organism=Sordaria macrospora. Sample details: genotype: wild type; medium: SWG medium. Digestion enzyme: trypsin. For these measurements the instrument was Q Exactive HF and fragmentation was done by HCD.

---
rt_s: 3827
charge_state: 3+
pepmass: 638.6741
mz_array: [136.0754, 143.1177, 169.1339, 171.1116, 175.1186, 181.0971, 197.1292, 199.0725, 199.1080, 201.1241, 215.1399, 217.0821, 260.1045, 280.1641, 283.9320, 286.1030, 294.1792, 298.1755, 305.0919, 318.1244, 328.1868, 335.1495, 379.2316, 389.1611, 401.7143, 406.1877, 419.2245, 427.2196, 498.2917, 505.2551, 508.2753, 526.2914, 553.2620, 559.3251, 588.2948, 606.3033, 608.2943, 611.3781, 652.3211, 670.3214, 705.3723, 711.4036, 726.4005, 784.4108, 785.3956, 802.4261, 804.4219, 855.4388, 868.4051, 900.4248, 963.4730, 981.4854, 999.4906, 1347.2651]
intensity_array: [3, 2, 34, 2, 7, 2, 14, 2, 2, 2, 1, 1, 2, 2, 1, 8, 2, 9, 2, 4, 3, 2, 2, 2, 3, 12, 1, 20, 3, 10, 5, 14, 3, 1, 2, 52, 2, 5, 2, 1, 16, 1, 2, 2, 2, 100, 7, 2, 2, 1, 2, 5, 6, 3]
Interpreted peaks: 175.1186 [y1 +R], 335.1495 [y2 +C[Carbamidomethyl]], 406.1877 [y3 +A], 505.2551 [y4 +V], 606.3033 [y5 +T], 705.3723 [y6 +V], 802.4261 [y7 +P], 401.7143 [y7++], 199.1080 [b2 +PT], 427.2196 [b4 +LD], 526.2914 [b5 +V], 726.4005 [b7 +LS], 855.4388 [b8 +E], 999.4906 [b10 +SG], 318.1244 [y2-NH3], 389.1611 [y3-NH3], 588.2948 [y5-H2O], 784.4108 [y7-H2O], 785.3956 [y7-NH3], 181.0971 [b2-H2O], 294.1792 [b3-H2O], 508.2753 [b5-H2O], 981.4854 [b10-H2O], 171.1116 [a2], 498.2917 [a5], 169.1339 [int PV-CO], 197.1292 [int PV], 199.0725 [int SE-H2O], 201.1241 [int LS], 215.1399 [int TL], 217.0821 [int SE], 280.1641 [int PVT-H2O], 298.1755 [int PVT], 328.1868 [int LDV]
Proposed sequence: PTLDVLSESGIPVTVAC[Carbamidomethyl]R
Probability: 99%
Other possibilities: none found
Mods: carbamidomethylation on C17 | Formula: C82H140N22O28S | Explained intensity: 87% | Backbone bonds with an ion: 13 of 17 | Protein: Saccharopine dehydrogenase [NADP(+), L-glutamate-forming] (SMACR_02595, A0A8S9A061) | Order taken from the database: P1-T2, L3-D4, L6-S7, S9-G10